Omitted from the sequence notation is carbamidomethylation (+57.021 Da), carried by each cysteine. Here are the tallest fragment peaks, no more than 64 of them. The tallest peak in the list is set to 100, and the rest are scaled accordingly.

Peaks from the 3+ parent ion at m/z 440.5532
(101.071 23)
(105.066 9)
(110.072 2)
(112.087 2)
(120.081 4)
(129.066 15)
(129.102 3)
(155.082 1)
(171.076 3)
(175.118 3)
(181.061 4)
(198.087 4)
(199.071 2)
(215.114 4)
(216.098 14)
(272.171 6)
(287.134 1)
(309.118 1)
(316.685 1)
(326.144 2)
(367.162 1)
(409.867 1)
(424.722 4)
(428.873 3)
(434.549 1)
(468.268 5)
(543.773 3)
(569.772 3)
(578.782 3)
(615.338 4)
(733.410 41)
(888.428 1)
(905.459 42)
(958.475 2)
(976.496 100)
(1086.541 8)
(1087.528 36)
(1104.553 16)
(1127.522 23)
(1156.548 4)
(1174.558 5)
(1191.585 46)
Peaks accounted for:
175.118,y1 +R
272.171,y2 +P
316.685,y5 2+ +FGR
733.410,y6 +T
424.722,y7 2+ +D
905.459,y8 +G
976.496,y9 +A
1104.553,y10 +Q
1191.585,y11 +S
129.066,b2 +GA
216.098,b3 +S
468.268,y4-NH3
615.338,y5-NH3
888.428,y8-NH3
1086.541,y10-H2O
1087.528,y10-NH3
543.773,y10-H2O 2+
1174.558,y11-NH3
198.087,b3-H2O
326.144,b4-H2O
1127.522,b12-H2O
101.071,a2
434.549,precursor-H2O 3+
287.134,ASQ internal
112.087,imm(R-NH3)
120.081,imm(F)
Putative peptide: GASQAGDTFGRPR (confident, 99%)
Molecular formula: C54H86N20O19
Calculated mass: 1318.6378 Da
Error: -0.0 ppm
Neutral mass: 1318.638 Da
Order not fixed by the main ion series: G1-A2, F9-R11

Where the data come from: Sample from Nematostella vectensis. Protein digestion was performed with trypsin. Run on Q Exactive. Fragment peaks have been charge-reduced to 1+ wherever their charge could be determined.